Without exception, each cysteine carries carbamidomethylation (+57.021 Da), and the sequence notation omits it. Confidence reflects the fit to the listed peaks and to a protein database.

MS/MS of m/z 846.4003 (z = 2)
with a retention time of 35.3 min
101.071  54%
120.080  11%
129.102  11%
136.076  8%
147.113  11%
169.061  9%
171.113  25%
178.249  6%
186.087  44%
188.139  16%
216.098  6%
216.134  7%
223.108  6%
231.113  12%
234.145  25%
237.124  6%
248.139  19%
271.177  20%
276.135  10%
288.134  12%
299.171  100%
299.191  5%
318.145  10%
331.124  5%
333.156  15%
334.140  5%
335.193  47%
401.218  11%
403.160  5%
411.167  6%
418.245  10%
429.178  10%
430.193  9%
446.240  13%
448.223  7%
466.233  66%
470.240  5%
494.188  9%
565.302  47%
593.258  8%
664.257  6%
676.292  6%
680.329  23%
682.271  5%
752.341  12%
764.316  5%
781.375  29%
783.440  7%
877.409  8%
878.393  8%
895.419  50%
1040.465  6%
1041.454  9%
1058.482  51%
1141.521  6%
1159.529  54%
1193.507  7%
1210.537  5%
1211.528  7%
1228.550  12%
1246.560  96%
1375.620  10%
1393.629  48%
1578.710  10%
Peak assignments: 147.11 -> y1+ | 234.15 -> y2+ | 335.19 -> y3+ | 466.23 -> y4+ | 565.30 -> y5+ | 680.33 -> y6+ | 781.38 -> y7+ | 895.42 -> y8+ | 1058.48 -> y9+ | 1159.53 -> y10+ | 1246.56 -> y11+ | 1393.63 -> y12+ | 1578.71 -> y14+ | 171.11 -> b2+ | 299.17 -> b3+ | 446.24 -> b4+ | 129.10 -> y1-H2O+ | 216.13 -> y2-H2O+ | 448.22 -> y4-H2O+ | 877.41 -> y8-H2O+ | 878.39 -> y8-NH3+ | 1040.47 -> y9-H2O+ | 1041.45 -> y9-NH3+ | 1141.52 -> y10-H2O+ | 1228.55 -> y11-H2O+ | 1375.62 -> y12-H2O+ | 752.34 -> y13-H2O++ | 271.18 -> a3+ | 418.25 -> a4+ | 186.09 -> GQ internal | 216.10 -> NT internal | 248.14 -> QF-CO internal | 276.14 -> QF internal | 331.12 -> NTD internal | 333.16 -> GQF internal | 430.19 -> NTDV internal | 494.19 -> YNTD internal | 101.07 -> imm Q | 120.08 -> imm F | 136.08 -> imm Y
Suggested sequence: IGQFSTYNTDVMTSK [0.99]
Error: -0.7 ppm
Cleavages seen: 14 of 14
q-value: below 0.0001
Precursor neutral mass: 1690.786 Da

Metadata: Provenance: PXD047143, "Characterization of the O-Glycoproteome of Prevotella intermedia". Organism(s): Prevotella intermedia ATCC 25611 = DSM 20706. Sample conditions: strain: ATCC 25611. Enzyme used for proteolysis: trypsin. Spectrometer: Orbitrap Fusion Lumos.